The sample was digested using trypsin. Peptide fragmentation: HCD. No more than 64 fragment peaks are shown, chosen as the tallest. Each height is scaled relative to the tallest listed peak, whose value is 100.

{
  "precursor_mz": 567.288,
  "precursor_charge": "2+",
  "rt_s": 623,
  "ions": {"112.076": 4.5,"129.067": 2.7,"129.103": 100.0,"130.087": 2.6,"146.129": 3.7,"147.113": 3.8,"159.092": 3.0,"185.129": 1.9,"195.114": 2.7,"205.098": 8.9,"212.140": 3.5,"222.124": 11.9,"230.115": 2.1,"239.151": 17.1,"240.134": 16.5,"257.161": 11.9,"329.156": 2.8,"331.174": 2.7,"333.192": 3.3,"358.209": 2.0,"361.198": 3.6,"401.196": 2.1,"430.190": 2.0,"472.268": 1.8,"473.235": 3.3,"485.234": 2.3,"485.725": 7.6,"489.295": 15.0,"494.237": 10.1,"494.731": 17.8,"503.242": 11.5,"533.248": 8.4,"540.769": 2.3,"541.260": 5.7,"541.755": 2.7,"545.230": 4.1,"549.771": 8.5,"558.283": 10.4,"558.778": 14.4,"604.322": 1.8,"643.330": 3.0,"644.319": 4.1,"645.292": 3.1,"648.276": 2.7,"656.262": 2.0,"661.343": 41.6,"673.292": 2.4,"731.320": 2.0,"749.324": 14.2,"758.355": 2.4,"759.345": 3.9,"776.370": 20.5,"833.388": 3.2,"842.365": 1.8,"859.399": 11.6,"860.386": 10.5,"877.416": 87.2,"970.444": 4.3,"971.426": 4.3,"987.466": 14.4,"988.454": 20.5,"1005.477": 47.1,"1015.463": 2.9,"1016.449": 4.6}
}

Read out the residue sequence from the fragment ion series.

At charge 2+, a precursor m/z of 567.288 gives a neutral mass of 1132.561 Da.

y ladder from the C-terminus, baseline water + proton = 19.018:
y1 147.113: +128.095 = K
y2 333.192: +186.079 = W
y3 489.295: +156.103 = R
y4 604.322: +115.027 = D
y5 661.343: +57.021 = G
y6 776.370: +115.027 = D
y7 877.416: +101.046 = T
y8 1005.477: +128.061 = Q
Taking the last y ion from MH+ leaves 128.09 = K

b ladder, read from the N-terminal end, beginning with a proton (1.007):
b2 257.161: +256.154 = possibly K + Q (order not shown)
b3 358.209: +101.048 = T
b4 473.235: +115.026 = D
b(n) 987.466: +514.231 = a gap, left open
Last b ion to MH+ minus water: 128.09 = K

Match: KQTDGDRWK, calculated mass 1132.563 Da.

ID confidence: confident, 99%
Peak assignments: y1-H2O+ 129.103, y1-NH3+ 130.087, y1+ 147.113, Imm-W 159.092, internal QT 230.115, b2-H2O+ 239.151, b2-NH3+ 240.134, b2+ 257.161, internal GDR 329.156, y5++ 331.174, y2+ 333.192, b3+ 358.209, b7++ 401.196, y3-NH3+ 472.268, b4+ 473.235, b8-H2O++ 485.234, b8-NH3++ 485.725, y3+ 489.295, b8++ 494.237, y8-NH3++ 494.731, y8++ 503.242, precursor-H2O++ 558.283, precursor-NH3++ 558.778, y4+ 604.322, y5-H2O+ 643.330, y5-NH3+ 644.319, y5+ 661.343, y6-H2O+ 758.355, y6-NH3+ 759.345, y6+ 776.370, y7-H2O+ 859.399, y7-NH3+ 860.386, y7+ 877.416, b8-NH3+ 970.444, b8+ 987.466, y8-NH3+ 988.454, y8+ 1005.477